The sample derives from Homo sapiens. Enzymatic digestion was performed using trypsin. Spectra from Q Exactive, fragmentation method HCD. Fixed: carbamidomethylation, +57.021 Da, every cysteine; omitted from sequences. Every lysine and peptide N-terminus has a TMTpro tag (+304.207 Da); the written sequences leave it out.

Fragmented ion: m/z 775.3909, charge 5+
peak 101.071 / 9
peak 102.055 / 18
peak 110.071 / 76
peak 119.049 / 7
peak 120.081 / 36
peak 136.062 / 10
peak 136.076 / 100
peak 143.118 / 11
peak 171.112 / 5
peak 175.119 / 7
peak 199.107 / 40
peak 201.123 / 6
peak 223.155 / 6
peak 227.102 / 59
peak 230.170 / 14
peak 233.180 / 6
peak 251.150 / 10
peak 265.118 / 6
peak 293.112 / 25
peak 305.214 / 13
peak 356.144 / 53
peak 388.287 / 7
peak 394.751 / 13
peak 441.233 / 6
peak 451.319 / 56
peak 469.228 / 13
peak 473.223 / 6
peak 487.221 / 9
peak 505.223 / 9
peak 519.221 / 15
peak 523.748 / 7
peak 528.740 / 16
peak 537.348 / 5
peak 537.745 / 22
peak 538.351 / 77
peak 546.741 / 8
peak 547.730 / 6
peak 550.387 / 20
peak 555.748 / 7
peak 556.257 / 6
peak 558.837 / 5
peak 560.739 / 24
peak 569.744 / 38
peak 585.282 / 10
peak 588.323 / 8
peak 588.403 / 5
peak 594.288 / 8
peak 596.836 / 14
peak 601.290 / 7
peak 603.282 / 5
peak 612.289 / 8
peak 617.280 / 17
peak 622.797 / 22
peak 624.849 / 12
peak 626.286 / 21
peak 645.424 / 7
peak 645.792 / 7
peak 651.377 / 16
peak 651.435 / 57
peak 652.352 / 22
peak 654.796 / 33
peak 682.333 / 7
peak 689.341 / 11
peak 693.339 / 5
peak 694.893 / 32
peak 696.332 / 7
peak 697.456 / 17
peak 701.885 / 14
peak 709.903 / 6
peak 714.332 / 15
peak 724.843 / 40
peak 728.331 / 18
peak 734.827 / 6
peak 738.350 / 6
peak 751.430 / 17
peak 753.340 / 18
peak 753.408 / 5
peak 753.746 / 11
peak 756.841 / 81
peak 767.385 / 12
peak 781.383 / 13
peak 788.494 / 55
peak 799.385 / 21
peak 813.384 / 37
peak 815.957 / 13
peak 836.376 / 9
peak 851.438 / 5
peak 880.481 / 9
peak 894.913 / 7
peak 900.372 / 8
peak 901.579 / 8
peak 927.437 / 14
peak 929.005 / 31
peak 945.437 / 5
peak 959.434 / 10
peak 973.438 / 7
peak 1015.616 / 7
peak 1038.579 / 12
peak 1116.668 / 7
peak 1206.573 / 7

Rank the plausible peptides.
- M(+15.99)GEDM(+15.99)HTIGFGIYEVPEELSGQTNIHLSK (99%)

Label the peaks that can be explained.
101.071 (Imm-Q); 102.055 (Imm-E); 110.071 (Imm-H); 120.081 (Imm-F); 136.076 (Imm-Y); 143.118 (int(IG-CO)); 171.112 (int(IG)); 199.107 (int(PE-CO)); 201.123 (int(LS)); 223.155 (int(IH-CO)); 227.102 (int(PE)); 251.150 (int(IH)); 265.118 (int(YE-CO)); 293.112 (int(YE)); 305.214 (tag ion); 356.144 (int(PEE)); 394.751 (y4++); 451.319 (y1); 469.228 (int(PEEL)); 519.221 (b6++); 538.351 (y2); 556.257 (int(PEELS)); 558.837 (y7++); 560.739 (b7-H2O++); 569.744 (b7++); 617.280 (b8-H2O++); 626.286 (b8++); 645.792 (b9-H2O++); 651.377 (y9++); 651.435 (y3); 654.796 (b9++); 689.341 (b4-CH4SO); 694.893 (y10++); 728.331 (b10++); 751.430 (y11++); 753.340 (b4); 756.841 (b11++); 788.494 (y4); 813.384 (b12++); 815.957 (y12++); 836.376 (b5-CH4SO); 880.481 (y13++); 894.913 (b13++); 900.372 (b5); 901.579 (y5); 929.005 (y14++); 959.434 (b14++); 973.438 (b6-CH4SO); 1015.616 (y6); 1116.668 (y7)

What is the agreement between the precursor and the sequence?
The error is -2.0 ppm, given a calculated m/z of 775.3924.

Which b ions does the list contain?
b4, b5, b6, b7, b8, b9, b10, b11, b12, b13 and b14.

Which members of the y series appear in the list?
y1, y2, y3, y4, y5, y6, y7, y9, y10, y11, y12, y13 and y14.

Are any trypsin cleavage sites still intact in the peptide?
It has none.